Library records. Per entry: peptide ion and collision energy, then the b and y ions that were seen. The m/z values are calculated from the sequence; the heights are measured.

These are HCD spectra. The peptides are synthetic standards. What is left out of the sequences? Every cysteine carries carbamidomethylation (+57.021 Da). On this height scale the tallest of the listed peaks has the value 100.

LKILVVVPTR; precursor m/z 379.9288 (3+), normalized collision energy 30
BEGIN PEAKS
175.119 [21] "y1"
187.113 [14] "y3^2+"
236.648 [1] "y4^2+"
242.186 [6] "b2"
276.167 [7] "y2"
355.270 [4] "b3"
373.219 [100] "y3"
472.288 [20] "y4"
482.334 [10] "b9^2+"
567.423 [17] "b5"
571.356 [10] "y5"
666.491 [15] "b6"
783.509 [1] "y7"
END PEAKS

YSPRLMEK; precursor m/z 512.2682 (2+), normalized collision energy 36
BEGIN PEAKS
147.113 [30] "y1"
251.103 [16] "b2"
276.155 [7] "y2"
387.221 [28] "y6^2+"
407.196 [4] "y3"
430.737 [17] "y7^2+"
504.257 [11] "b4"
520.280 [5] "y4"
617.341 [8] "b5"
676.381 [3] "y5"
748.381 [18] "b6"
773.434 [100] "y6"
860.466 [43] "y7"
877.424 [24] "b7"
END PEAKS

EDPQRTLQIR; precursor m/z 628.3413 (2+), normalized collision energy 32
BEGIN PEAKS
175.119 [5] "y1"
245.077 [1] "b2"
288.203 [1] "y2"
416.262 [1] "y3"
506.307 [100] "y8^2+"
529.346 [1] "y4"
563.820 [4] "y9^2+"
630.393 [2] "y5"
968.480 [1] "b8"
1081.564 [1] "b9"
END PEAKS